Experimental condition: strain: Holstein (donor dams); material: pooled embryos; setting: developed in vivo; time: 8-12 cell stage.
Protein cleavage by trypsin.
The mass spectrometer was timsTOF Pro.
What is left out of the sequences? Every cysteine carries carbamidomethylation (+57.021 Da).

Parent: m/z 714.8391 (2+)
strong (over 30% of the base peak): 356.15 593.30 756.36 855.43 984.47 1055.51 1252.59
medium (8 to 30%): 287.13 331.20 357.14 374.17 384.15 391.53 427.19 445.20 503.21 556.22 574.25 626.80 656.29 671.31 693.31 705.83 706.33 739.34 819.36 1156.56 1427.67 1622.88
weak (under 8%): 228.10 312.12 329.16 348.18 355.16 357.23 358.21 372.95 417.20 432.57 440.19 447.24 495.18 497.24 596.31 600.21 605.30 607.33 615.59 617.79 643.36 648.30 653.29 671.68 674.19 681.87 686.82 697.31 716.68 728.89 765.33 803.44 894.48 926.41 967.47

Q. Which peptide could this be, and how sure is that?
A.
  ASNTAEVYFDGVR: 0.99

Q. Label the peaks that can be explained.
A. 756.36 = y6, 855.43 = y7, 1055.51 = y9, 984.47 = y8, 593.30 = y5, 356.15 = b4-H2O, 1252.59 = y11-H2O, 374.17 = b4, 427.19 = b5-H2O, 574.25 = b6, 1156.56 = y10, 706.33 = parent-NH3++, 705.83 = parent-H2O++, 626.80 = y11-H2O++, 819.36 = b8-NH3, 445.20 = b5, 656.29 = b7-NH3, 287.13 = internal NTA, 739.34 = y6-NH3, 357.14 = b4-NH3, 331.20 = y3

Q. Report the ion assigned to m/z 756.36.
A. m/z 756.36 is identified as y6, representing the last 6 residues (YFDGVR), charge 1+.

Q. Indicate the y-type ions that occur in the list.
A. y3, y5, y6, y7, y8, y9 and y10.